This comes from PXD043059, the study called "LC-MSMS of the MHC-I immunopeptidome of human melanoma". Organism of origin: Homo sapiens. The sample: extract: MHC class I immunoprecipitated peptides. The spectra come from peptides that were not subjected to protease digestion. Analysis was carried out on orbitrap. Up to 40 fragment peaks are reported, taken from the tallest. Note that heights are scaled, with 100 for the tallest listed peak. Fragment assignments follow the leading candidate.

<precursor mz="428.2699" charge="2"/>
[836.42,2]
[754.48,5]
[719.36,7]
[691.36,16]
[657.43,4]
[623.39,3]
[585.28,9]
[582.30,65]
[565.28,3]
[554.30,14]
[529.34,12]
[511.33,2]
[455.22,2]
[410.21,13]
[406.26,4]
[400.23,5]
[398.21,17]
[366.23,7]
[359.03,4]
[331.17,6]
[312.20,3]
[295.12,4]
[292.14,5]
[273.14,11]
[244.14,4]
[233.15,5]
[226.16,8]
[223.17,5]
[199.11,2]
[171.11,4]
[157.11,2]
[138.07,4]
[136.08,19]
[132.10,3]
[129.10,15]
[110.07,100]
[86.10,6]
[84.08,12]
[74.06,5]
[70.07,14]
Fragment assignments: y1 +L (132.10) | y2 +T (233.15) | y5 +PKA (529.34) | y6 +K (657.43) | y7 +P (754.48) | b2 +TP (199.11) | b6 (623.39) | b6^2+ (312.20) | y5-18 (511.33) | a1 (74.06) | a2 (171.11) | immonium P (70.07) | immonium K-17 (84.08) | immonium L/I (86.10)
Sequence: TPKPKATL (99%)
PTMs: none | Formula: C39H70N10O11 | Intensity explained: 19% | Cleavages seen: 5 of 7 | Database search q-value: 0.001 | Species: Homo sapiens | Neutral mass: 854.525 Da